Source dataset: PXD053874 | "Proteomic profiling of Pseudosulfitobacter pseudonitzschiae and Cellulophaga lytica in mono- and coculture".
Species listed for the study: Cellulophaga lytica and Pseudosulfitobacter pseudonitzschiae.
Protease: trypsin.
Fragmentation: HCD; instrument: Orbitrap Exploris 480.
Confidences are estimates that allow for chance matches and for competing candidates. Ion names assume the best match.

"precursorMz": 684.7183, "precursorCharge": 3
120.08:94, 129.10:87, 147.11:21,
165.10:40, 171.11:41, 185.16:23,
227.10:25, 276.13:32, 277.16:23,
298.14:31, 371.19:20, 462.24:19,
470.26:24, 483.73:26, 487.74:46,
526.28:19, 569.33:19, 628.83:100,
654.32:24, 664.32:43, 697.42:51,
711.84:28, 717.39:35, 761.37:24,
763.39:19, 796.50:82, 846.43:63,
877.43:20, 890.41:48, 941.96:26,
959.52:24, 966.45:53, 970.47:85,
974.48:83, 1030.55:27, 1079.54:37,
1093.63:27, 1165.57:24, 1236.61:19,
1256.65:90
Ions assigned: y1 = 147.11, y7 = 717.39, y8 = 846.43, y9 = 959.52, y10 = 1030.55, y12 = 1256.65, y12(2+) = 628.83, b7 = 697.42, b8 = 796.50, b11 = 1093.63, y1-18 = 129.10, internal-PEA = 298.14
Match: KVVGIEAVPEAIEDAKANAK - 0.90
Modified residues: none
Error: +3.3 ppm
Share of listed intensity explained: 39%
Bonds covered: 7 of 19
Species: Cellulophaga lytica
Measured neutral mass: 2051.133 Da
Residues whose order the peaks leave open: K1-A7, P9-E10, D14-A19
Likely also present: LGAEELTHDIPNVSEEATK/3 at m/z 685.01, with b2 = 171.11, b4 = 371.19, y6 = 664.32, y7 = 763.39, y8 = 877.43, b9 = 966.45, y9 = 974.48, b10 = 1079.54